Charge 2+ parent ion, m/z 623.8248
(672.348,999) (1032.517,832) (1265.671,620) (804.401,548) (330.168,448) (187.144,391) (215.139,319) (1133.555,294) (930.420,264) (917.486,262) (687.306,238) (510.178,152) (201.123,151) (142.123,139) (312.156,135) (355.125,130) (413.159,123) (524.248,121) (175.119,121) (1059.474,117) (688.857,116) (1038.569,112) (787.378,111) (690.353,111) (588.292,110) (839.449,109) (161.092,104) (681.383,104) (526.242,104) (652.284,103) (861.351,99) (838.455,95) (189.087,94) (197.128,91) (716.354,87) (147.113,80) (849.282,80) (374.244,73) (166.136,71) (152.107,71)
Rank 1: LTDLNW(ox)NNIK (fair, 75%)
Precursor neutral mass: 1245.635 Da
Matched peaks:
147.113: y1
187.144: a2
197.128: b2-H2O
215.139: b2
312.156: b3-H2O
330.168: b3
374.244: y3
690.353: y5
787.378: y6-NH3
804.401: y6
917.486: y7
1032.517: y8
1133.555: y9

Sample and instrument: The study's record names Spodoptera frugiperda and Trichoplusia ni. Sample conditions: strain: High Five; material: cells; extract: tryptic peptides, high pH reversed-phase prefractionated; method: MaxQuant Andromeda peak list, HCD FTMS. Proteolytic enzyme: trypsin. Fragments with a clear isotope pattern were recalculated as singly charged ions.